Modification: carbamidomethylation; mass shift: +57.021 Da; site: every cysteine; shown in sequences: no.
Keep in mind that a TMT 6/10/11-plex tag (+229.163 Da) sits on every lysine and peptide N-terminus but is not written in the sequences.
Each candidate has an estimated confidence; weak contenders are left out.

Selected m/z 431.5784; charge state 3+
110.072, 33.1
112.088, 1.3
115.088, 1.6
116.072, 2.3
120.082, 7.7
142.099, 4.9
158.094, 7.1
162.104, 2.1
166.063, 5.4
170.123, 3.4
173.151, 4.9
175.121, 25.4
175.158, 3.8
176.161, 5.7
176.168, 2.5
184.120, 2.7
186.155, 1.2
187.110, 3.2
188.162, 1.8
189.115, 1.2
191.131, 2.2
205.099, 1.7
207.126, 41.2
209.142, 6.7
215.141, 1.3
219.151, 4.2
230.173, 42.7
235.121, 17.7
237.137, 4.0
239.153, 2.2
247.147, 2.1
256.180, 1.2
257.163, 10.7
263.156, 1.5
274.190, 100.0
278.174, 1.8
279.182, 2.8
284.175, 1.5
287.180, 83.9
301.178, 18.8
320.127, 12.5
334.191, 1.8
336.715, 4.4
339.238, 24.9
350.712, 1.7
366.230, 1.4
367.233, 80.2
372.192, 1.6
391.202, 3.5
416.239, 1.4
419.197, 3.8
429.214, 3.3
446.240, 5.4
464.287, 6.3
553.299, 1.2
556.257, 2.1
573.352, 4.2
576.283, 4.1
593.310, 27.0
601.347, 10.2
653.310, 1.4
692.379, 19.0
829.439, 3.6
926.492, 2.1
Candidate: HPHVFGDVR (confidence 0.99)
Mods: only the fixed ones
Chemical formula: C56[13C]4H90N17[15N]O14
Calculated monoisotopic mass: 1291.6988 Da
Precursor error: +11.2 ppm
Precursor neutral mass: 1291.713 Da
Fragment ions:
imm H	110.072
imm R-NH3	112.088
imm F	120.082
y1-NH3	158.094
y1	175.121
b1^2+	184.120
int FG	205.099
int PH-CO	207.126
int HV-CO	209.142
int VF-CO	219.151
intact tag	230.173
int PH	235.121
int HV	237.137
int VF	247.147
y2-H2O	256.180
y2-NH3	257.163
y2	274.190
b3^2+	301.178
int FGD	320.127
int PHV	334.191
a1	339.238
b4^2+	350.712
b1	367.233
y3-NH3	372.192
int VFGD	419.197
y4-NH3	429.214
y4	446.240
b2	464.287
a3	573.352
y5-NH3	576.283
y5	593.310
b3	601.347
int PHVFGD	653.310
y6	692.379
y7	829.439
y8	926.492

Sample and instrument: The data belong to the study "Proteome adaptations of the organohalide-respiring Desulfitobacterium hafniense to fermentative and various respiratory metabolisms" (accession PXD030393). Species sampled: Desulfitobacterium hafniense DCB-2. Sample details: strain: DCB-2; material: cells; extract: OFF-Gel peptide fraction; fraction: 10. The digest was prepared with trypsin. These are HCD spectra acquired on Orbitrap Fusion Lumos.